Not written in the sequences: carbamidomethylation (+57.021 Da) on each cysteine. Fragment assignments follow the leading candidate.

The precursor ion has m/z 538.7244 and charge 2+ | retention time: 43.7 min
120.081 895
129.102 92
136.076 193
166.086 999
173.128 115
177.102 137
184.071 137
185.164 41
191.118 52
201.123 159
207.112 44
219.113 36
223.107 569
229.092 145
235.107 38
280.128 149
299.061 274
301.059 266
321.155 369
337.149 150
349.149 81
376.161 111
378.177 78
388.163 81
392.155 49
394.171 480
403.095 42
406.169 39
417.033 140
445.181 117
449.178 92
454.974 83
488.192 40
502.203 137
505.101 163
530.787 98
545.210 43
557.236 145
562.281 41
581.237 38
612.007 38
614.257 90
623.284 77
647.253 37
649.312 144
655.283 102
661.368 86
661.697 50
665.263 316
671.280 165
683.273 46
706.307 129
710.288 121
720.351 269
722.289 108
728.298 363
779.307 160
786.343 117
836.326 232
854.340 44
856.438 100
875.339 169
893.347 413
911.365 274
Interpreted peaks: y1 +F = 166.086, y2 +G = 223.107, y3 +G = 280.128, y4 +G = 337.149, y5 +G = 394.171, y6 +Y = 557.236, y7 +G = 614.257, y8 +G = 671.280, y9 +G = 728.298, b4 = 349.149, b5 +G = 406.169, b8 +GGY = 683.273, b11 +GGG = 854.340, b12 +G = 911.365, b3-H2O = 184.071, b5-H2O = 388.163, b6-H2O = 445.181, b7-H2O = 502.203, b8-H2O = 665.263, b9-H2O = 722.289, b10-H2O = 779.307, b11-H2O = 836.326, b12-H2O = 893.347, a4 = 321.155, a5 = 378.177, a8 = 655.283, int. GGGG = 229.092, imm F = 120.081, imm Y = 136.076
Putative peptide: GSGFGGGYGGGGF (prob. 0.99)
Chemical formula: C48H61N13O16 | Mass error: -1.6 ppm | Neutral mass: 1075.434 Da | Stretches of unproven order: G1-F4

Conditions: The biological source of the sample is Homo sapiens. Dissociation method: HCD.